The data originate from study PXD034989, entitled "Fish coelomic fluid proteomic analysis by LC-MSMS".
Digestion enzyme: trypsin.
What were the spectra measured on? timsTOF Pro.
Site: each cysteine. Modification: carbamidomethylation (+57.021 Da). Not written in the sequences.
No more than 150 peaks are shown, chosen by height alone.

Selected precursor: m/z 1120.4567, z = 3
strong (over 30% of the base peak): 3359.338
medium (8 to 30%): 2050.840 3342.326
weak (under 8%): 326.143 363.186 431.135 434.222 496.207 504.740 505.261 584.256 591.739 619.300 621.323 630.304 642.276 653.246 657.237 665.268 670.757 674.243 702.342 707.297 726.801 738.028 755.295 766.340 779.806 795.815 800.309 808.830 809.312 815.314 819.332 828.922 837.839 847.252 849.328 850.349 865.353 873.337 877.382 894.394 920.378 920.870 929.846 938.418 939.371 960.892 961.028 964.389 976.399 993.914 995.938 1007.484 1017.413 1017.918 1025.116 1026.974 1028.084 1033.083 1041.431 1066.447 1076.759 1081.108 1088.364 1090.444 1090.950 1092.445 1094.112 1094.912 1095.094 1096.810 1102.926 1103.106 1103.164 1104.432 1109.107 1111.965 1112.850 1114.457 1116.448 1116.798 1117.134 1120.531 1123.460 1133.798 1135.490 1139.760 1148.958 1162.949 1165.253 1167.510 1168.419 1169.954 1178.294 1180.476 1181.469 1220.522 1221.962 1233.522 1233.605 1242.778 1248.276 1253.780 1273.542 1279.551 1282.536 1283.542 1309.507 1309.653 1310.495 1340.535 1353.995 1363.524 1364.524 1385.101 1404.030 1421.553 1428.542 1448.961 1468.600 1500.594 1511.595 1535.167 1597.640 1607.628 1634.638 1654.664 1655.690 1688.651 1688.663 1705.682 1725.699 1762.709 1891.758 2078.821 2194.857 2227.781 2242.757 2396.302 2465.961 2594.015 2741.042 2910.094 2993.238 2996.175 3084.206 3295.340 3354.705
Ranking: {"FDYTHWNTDEPNNAGEGEDCLQM[+15.9949]NAASEK": "confident"}
Calculated monoisotopic mass: 3358.3415 Da
Mass error: +2.0 ppm
Explained intensity: 67%
Protein match: Ladderlectin (LOC106574391, A0A1S3MRK8)
Residues: 139-167
Observed mass: 3358.348 Da
Residues the ladder does not order: F1-D2, Y3-W6, T8-D9, P11-N12, G17-E18, E28-K29
Assignments: 326.143 is int(PNN), 363.186 is y3, 434.222 is y4, 505.261 is y5, 584.256 is y10 2+, 619.300 is y6, 702.342 is y7-CH4SO, 766.340 is y7, 808.830 is b13-H2O 2+, 809.312 is b13-NH3 2+, 819.332 is y15-NH3 2+, 850.349 is b6, 873.337 is b15-NH3 2+, 894.394 is y8, 920.378 is y17 2+, 964.389 is b7, 1007.484 is y9, 1017.413 is y19-NH3 2+, 1017.918 is y19-NH3 2+ 13C, 1033.083 is y27 3+, 1090.444 is y20 2+, 1090.950 is y20 2+ 13C, 1114.457 is precursor-H2O 3+, 1167.510 is y10, 1168.419 is b20-NH3 2+, 1180.476 is b9, 1181.469 is b9 13C, 1282.536 is y11, 1283.542 is y11 13C, 1309.507 is b10, 1468.600 is y13, 1597.640 is y14, 1634.638 is b13, 1654.664 is y15, 1688.663 is b14-NH3, 1705.682 is b14, 1725.699 is y16, 1762.709 is b15, 1891.758 is b16, 2050.840 is y19, 2465.961 is b21, 2594.015 is b22, 2741.042 is b23, 3084.206 is b27, 3359.338 is precursor